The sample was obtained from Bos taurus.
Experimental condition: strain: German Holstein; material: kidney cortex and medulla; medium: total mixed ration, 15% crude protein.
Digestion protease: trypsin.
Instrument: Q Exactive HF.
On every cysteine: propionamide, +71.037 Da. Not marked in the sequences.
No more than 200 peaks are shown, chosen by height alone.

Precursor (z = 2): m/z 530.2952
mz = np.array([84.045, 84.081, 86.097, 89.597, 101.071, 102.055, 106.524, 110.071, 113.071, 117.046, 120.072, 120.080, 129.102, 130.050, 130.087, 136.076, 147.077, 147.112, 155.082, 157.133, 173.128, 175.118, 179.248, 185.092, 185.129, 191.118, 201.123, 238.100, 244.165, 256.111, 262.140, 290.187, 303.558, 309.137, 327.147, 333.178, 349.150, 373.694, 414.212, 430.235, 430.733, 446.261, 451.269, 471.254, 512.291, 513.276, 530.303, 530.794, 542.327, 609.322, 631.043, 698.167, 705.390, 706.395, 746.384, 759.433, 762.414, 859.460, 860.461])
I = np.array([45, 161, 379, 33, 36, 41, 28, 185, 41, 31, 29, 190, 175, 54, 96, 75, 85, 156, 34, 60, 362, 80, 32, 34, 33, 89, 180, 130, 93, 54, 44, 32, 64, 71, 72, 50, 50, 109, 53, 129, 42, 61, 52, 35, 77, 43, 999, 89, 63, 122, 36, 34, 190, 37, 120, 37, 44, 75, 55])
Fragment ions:
147.112 y1
262.140 y2
333.178 y3
446.261 y4
609.322 y5
746.384 y6
373.694 y6++
859.460 y7
430.235 y7++
201.123 b2
451.269 b4
129.102 y1-H2O
130.087 y1-NH3
173.128 a2
157.133 internal IA-CO
185.129 internal IA
414.212 internal LHY
84.081 imm(K-NH3)
86.097 imm(L/I)
110.071 imm(H)
136.076 imm(Y)
430.733 y7++ 13C
860.461 y7 13C
Suggested sequence: SILHYIADK
Conf.: high
Mods: none | Elemental formula: C49H78N12O14 | Precursor error: -0.2 ppm | Backbone bonds with an ion: 7 of 8 | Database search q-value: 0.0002 | Source protein: Glutathione S-transferase A4 (GSTA4, Q5E9G0) | Residues: 70-78 | Precursor neutral mass: 1058.576 Da